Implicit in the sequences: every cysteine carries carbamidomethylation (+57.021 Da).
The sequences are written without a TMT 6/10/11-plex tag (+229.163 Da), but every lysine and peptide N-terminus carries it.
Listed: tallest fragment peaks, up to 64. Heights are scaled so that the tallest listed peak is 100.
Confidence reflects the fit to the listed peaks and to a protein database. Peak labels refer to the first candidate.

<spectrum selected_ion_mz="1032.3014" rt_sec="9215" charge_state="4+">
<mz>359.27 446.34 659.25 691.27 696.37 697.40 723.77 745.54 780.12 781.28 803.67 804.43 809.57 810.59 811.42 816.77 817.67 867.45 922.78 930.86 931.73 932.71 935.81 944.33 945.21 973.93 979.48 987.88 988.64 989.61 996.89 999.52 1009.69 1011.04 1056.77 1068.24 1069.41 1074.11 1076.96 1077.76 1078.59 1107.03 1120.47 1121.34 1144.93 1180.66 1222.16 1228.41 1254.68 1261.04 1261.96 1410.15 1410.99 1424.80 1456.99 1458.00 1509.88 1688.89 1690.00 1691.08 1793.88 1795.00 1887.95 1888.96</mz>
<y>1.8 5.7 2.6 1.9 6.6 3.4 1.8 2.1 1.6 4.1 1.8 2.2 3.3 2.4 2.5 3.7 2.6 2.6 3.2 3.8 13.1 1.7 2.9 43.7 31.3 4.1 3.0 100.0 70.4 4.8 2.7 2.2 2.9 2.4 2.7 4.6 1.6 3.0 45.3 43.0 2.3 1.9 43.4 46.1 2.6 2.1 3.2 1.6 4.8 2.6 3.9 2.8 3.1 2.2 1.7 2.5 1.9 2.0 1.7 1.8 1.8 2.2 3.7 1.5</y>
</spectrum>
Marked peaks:
- 446.34: y4
- 696.37: y6
- 697.40: y6 isotope
- 745.54: b12²⁺
- 781.28: b13²⁺
- 809.57: y7
- 816.77: b14²⁺
- 930.86: b7
- 944.33: y18²⁺
- 987.88: b17²⁺
- 1009.69: b8-H2O
- 1076.96: y21²⁺
- 1120.47: b20²⁺
- 1180.66: y11
- 1261.04: b23²⁺
- 1261.96: b10
Best hit: TAVVQTTPPHDLAATQIPPAPPSPSIQGQSVLSYSPSR selected as M+1 (50%) / TAVVQTTPPHDLAATQ(deam)IPPAPPSPSIQGQSVLSYSPSR (10%) / TAVVQ(deam)TTPPHDLAATQIPPAPPSPSIQGQSVLSYSPSR (10%) / something else (30%)

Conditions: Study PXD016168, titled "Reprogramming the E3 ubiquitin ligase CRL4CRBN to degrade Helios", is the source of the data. This sample is of Homo sapiens origin. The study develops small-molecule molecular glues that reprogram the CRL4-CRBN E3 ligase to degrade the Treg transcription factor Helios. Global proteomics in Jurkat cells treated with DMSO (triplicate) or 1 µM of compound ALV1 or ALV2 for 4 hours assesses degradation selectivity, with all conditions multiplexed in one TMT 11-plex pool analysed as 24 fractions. Experimental condition: run type: fraction series; strain: Jurkat; material: cells; health: T-cell acute lymphoblastic leukemia cell line; time: 4 hours; tmt channels: vehicle (DMSO) x3, ALV1 1 µM, ALV2 1 µM; fraction: 11. Protein cleavage by trypsin. Instrument used: Orbitrap Fusion Lumos. Fragmentation used: CID. The fragment scans are low resolution (about ±0.5 m/z).